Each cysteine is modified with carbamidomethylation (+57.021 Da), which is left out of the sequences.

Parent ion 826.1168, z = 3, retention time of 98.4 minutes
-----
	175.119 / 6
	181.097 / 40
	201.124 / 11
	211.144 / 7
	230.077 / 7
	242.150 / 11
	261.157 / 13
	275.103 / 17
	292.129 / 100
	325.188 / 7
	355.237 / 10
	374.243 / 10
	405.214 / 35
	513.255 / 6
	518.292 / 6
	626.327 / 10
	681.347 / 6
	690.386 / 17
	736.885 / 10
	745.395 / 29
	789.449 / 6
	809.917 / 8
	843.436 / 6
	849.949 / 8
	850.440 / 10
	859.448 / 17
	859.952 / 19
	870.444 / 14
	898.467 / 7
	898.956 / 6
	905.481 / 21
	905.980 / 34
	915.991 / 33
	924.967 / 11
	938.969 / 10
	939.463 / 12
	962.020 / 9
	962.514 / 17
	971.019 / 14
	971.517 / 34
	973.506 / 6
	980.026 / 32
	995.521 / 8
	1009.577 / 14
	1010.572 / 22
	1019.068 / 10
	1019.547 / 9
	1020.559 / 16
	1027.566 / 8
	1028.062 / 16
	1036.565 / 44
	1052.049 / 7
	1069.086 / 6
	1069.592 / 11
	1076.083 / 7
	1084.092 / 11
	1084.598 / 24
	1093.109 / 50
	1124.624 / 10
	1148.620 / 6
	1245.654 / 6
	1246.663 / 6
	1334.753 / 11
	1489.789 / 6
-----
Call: no reliable match

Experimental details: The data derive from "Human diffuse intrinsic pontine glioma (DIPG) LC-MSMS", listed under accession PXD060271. Sample species: Homo sapiens. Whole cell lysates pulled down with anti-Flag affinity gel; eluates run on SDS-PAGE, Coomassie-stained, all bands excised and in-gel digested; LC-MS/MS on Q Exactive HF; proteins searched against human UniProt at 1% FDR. Recorded for this sample: material: cells; extract: anti-Flag immunoprecipitation. Proteolysis: trypsin. Instrument used: Q Exactive HF. Fragmentation used: HCD.